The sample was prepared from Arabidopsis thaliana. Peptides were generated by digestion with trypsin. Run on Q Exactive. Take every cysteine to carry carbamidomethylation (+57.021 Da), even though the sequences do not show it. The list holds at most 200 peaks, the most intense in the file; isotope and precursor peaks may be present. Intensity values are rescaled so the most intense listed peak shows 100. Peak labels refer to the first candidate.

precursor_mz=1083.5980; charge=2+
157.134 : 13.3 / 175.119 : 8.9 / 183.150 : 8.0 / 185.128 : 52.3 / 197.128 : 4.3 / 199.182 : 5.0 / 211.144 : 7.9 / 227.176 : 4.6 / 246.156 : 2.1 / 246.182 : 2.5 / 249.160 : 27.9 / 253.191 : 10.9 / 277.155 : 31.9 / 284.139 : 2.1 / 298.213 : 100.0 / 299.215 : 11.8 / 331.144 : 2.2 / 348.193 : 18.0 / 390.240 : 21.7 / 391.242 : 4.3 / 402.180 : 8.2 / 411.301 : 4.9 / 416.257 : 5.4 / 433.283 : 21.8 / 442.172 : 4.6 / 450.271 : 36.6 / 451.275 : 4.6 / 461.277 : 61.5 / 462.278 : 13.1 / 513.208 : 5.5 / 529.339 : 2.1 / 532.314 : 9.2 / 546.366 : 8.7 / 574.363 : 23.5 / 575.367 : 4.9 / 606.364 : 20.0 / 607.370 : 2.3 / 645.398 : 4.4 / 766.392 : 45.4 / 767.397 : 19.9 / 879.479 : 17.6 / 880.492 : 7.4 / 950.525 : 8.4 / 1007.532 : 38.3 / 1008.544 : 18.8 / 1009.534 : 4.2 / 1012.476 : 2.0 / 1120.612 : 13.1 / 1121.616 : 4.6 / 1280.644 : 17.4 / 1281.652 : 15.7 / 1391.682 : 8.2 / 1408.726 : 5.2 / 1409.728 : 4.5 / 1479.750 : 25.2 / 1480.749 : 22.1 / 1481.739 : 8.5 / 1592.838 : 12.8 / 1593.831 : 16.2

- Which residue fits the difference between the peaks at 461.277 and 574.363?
  The two peaks differ by 113.086; this matches leucine or isoleucine (L/I), residue mass 113.084.

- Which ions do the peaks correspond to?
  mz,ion
246.18,y2 +VK
450.27,y4 +GF
606.36,y6 +GV
766.39,y7 +C
879.48,y8 +I
950.53,y9 +A
1007.53,y10 +G
1120.61,y11 +L
1280.64,y12 +C
1408.73,y13 +Q
1479.75,y14 +A
1592.84,y15 +I
185.13,b2 +AL
298.21,b3 +L
461.28,b4 +Y
574.36,b5 +I
532.31,y5-NH3
1391.68,y13-NH3
157.13,a2
433.28,a4
546.37,a5
199.18,internal LL-CO
227.18,internal LL
249.16,internal LY-CO
277.16,internal LY
331.14,internal CLG
390.24,internal LLY
402.18,internal QCL
299.22,b3 M+1
391.24,internal LLY M+1
451.28,y4 M+1
462.28,b4 M+1
575.37,b5 M+1
607.37,y6 M+1
767.40,y7 M+1
1008.54,y10 M+1
1121.62,y11 M+1
1281.65,y12 M+1
1409.73,y13 M+1
1480.75,y14 M+1
1593.83,y15 M+1

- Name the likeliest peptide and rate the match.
  ALLYIIAQCLGAICGVGFVK [99%]

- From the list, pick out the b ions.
  b2, b3, b4 and b5.

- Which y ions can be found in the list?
  y2, y4, y6, y7, y8, y9, y10, y11, y12, y13, y14 and y15.

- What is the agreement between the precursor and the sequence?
  Using the theoretical m/z of 1083.5943, one obtains an error of +3.4 ppm.